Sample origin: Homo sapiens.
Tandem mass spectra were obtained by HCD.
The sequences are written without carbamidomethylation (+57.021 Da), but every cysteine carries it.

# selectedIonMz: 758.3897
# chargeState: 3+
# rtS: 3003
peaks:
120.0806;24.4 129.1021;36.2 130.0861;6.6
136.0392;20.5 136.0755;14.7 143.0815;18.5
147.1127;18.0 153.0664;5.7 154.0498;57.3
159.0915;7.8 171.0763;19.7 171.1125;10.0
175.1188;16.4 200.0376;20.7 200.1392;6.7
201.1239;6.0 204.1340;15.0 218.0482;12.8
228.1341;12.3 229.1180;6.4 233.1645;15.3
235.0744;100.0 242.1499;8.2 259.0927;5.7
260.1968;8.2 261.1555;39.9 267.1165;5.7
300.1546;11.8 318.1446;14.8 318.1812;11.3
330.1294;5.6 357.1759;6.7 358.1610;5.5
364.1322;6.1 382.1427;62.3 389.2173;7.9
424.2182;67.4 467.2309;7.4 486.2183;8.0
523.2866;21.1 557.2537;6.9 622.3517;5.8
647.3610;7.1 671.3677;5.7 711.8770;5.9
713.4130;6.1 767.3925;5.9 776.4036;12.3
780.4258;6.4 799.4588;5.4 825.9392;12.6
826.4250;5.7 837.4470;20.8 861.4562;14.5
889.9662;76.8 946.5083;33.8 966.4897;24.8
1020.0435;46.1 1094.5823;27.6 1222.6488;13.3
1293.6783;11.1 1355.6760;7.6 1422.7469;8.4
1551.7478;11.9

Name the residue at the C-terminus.
Lysine, written K.

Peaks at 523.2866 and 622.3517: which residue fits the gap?
Difference 99.0651, in line with valine (V) (residue mass 99.0684).

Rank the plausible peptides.
- SM[Oxidation]FLGAVEEAKKEGGTVVYGGK - very strong

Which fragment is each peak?
235.0744 is b2 | 889.9662 is y18++ | 424.2182 is y4 | 382.1427 is b3 | 1020.0435 is y20++ | 261.1555 is y3 | 129.1021 is y1-H2O | 946.5083 is y19++ | 1094.5823 is y11 | 966.4897 is y10 | 120.0806 is imm. F | 523.2866 is y5 | 837.4470 is y9 | 171.0763 is b2-CH4SO | 147.1127 is y1 | 204.1340 is y2 | 318.1446 is b3-CH4SO | 136.0755 is imm. Y | 861.4562 is y17++ | 825.9392 is y16++ | 228.1341 is internal GAV | 776.4036 is y15++ | 300.1546 is internal AVE | 318.1812 is internal FLG | 171.1125 is internal LG | 1422.7469 is y14 | 242.1499 is internal LGA | 389.2173 is internal FLGA | 647.3610 is y13++ | 200.1392 is internal AK | 357.1759 is internal GAVE | 130.0861 is y1-NH3 | 780.4258 is y8 | 229.1180 is internal VE | 364.1322 is b3-H2O | 201.1239 is internal TV | 767.3925 is y15-H2O++ | 711.8770 is y14++ | 622.3517 is y6 | 259.0927 is internal EE | 330.1294 is internal EEA | 358.1610 is internal VEE

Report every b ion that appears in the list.
b2 and b3.

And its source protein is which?
Alpha-aminoadipic semialdehyde dehydrogenase (ALDH7A1, P49419), residues 379 to 400.

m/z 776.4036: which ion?
The peak at m/z 776.4036 is y15++: the last 15 residues (EEAKKEGGTVVYGGK), charge 2+.

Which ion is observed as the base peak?
The ion at m/z 235.0744 is b2, corresponding to the first 2 residues (SM), charge 1+.